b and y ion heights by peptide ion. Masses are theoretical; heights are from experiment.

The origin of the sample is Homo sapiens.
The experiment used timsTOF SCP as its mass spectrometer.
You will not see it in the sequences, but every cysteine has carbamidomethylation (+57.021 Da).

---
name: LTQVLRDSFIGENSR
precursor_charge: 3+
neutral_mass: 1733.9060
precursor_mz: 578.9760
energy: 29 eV
mz_values: [338.175,343.198,356.229,376.194,411.709,442.266,457.259,505.237,530.793,562.258,587.335,590.789,647.331,675.342,696.865,760.894,811.418,822.410,826.478,909.442,913.510,1024.469,1060.579]
intensity_values: [38,20,12,24,29,34,73,45,33,100,11,27,41,55,46,55,23,23,5,11,6,20,11]
label: ["y6²⁺","b3","b6²⁺","y3","y7²⁺","b4","b8²⁺","y4","b9²⁺","y5","b10²⁺","y10²⁺","y11²⁺","y6","y12²⁺","y13²⁺","y14²⁺","y7","b7","y8","b8","y9","b9"]

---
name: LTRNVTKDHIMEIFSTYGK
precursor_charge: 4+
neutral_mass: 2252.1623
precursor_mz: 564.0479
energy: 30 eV
mz_values: [204.134,215.139,351.676,367.198,371.240,407.251,464.764,468.245,485.283,533.294,538.260,555.277,584.352,589.836,655.356,663.332,702.346,719.877,776.419,813.494,815.430,835.416,928.521,944.472]
intensity_values: [11,22,48,45,34,34,54,40,20,100,24,50,41,52,52,37,38,38,36,16,5,16,21,21]
label: ["y2","b2","y6²⁺","y3","b3","b7²⁺","b8²⁺","y4","b4","b9²⁺","y9²⁺","y5","b5","b10²⁺","b11²⁺","y11²⁺","y6","b12²⁺","b13²⁺","b7","y7","y14²⁺","b8","y8"]

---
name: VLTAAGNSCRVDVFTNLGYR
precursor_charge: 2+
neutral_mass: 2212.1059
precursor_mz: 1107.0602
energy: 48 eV
mz_values: [314.207,395.204,714.378,723.378,870.447,969.515,1244.605]
intensity_values: [100,96,64,88,75,38,38]
label: ["b3","y3","b8","y6","y7","y8","b12"]

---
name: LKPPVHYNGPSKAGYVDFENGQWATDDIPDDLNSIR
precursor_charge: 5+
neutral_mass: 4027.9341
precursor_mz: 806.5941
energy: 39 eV
mz_values: [242.186,288.203,375.235,465.238,489.278,503.777,602.362,672.419,717.389,722.849,723.896,832.416,835.482,912.476,929.469,986.010,1042.553,1157.580,1272.607,1293.132]
intensity_values: [6,30,53,100,12,20,54,33,36,52,37,12,14,27,65,43,47,19,14,43]
label: ["b2","y2","y3","y8²⁺","y4","b9²⁺","y5","b6","y6","y13²⁺","b14²⁺","y7","b7","b17²⁺","y8","b18²⁺","y9","y10","y11","b23²⁺"]

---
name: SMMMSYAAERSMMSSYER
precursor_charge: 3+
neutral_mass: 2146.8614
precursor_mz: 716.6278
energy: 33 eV
mz_values: [219.080,304.162,350.120,481.161,568.193,573.755,623.257,638.276,641.289,673.795,709.314,772.329,790.845,834.361,965.402]
intensity_values: [61,59,47,29,42,51,87,83,42,8,44,48,70,100,51]
label: ["b2","y2","b3","b4","b5","y9²⁺","b11²⁺","y10²⁺","y5","y11²⁺","y12²⁺","y6","y13²⁺","y14²⁺","y16²⁺"]

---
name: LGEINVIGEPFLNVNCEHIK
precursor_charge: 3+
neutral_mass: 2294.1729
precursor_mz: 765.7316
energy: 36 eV
mz_values: [260.197,300.155,397.256,413.239,450.224,507.245,526.298,527.282,563.787,626.351,637.322,685.848,686.329,739.435,750.369,778.880,796.456,800.372,835.422,884.956,899.440,925.499,941.978,998.520,1013.483,1126.567,1169.620,1273.636]
intensity_values: [29,89,41,5,37,13,27,45,49,42,51,100,14,36,19,40,25,61,91,28,35,50,36,20,32,33,25,11]
label: ["y2","b3","y3","b4","y7²⁺","y8²⁺","y4","b5","y9²⁺","b6","y10²⁺","y11²⁺","y5","b7","y12²⁺","y13²⁺","b8","y6","y14²⁺","y15²⁺","y7","b9","y16²⁺","y17²⁺","y8","y9","b11","y10"]

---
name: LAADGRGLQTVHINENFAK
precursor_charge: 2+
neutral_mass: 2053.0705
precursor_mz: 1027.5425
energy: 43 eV
mz_values: [479.261,722.347,754.421,835.431,972.490,983.527,1082.595]
intensity_values: [72,100,24,72,72,51,63]
label: ["y4","y6","b8","y7","y8","b10","b11"]

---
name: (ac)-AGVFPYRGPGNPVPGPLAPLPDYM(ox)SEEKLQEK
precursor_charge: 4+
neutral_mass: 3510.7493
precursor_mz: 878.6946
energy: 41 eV
mz_values: [270.145,404.214,417.213,417.219,494.256,514.266,517.298,569.276,579.788,628.315,645.393,650.808,708.322,754.886,756.848,774.436,813.390,890.452,897.435,990.510,1079.540,1158.569]
intensity_values: [100,51,81,21,73,23,56,17,78,20,45,43,19,63,51,33,27,71,18,12,38,26]
label: ["b3","y3","b4","b7²⁺","b9²⁺","b5","y4","y9²⁺","b11²⁺","b12²⁺","y5","y10²⁺","y11²⁺","b15²⁺","y12²⁺","y6","y13²⁺","b8","y15²⁺","y8","y19²⁺","b11"]

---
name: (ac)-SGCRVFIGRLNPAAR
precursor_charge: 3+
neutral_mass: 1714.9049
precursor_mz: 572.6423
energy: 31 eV
mz_values: [246.156,317.193,347.102,399.241,414.246,427.751,484.293,503.203,528.289,538.277,557.828,594.819,602.271,607.362,641.373,651.840,700.367,735.885,749.340,771.404,919.445,1188.631]
intensity_values: [46,51,33,17,78,100,50,67,78,46,51,46,45,45,56,65,6,22,55,32,38,65]
label: ["y2","y3","b3","y7²⁺","y4","y8²⁺","y9²⁺","b4","y5","b9²⁺","y10²⁺","b10²⁺","b5","y11²⁺","y6","b11²⁺","b12²⁺","b13²⁺","b6","b14²⁺","b8","b10"]

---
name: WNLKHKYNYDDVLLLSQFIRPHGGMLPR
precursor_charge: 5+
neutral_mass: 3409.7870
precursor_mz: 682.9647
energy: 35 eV
mz_values: [272.172,301.130,385.256,414.214,432.729,485.767,510.780,516.296,542.788,567.322,573.318,630.339,640.856,679.367,681.833,704.885,739.347,748.401,767.398,788.881,804.943,845.423,861.485,864.451,901.965,918.027,958.507,967.561,970.526]
intensity_values: [49,26,31,43,29,31,25,15,30,34,14,25,31,16,27,36,63,100,12,40,21,37,26,20,4,5,9,20,14]
label: ["y2","b2","y3","b3","y8²⁺","b7²⁺","y9²⁺","y4","b8²⁺","y10²⁺","y5","y6","y11²⁺","b5","b10²⁺","y12²⁺","b11²⁺","y13²⁺","y7","b12²⁺","y14²⁺","b13²⁺","y15²⁺","y8","b14²⁺","y16²⁺","b15²⁺","y17²⁺","b7"]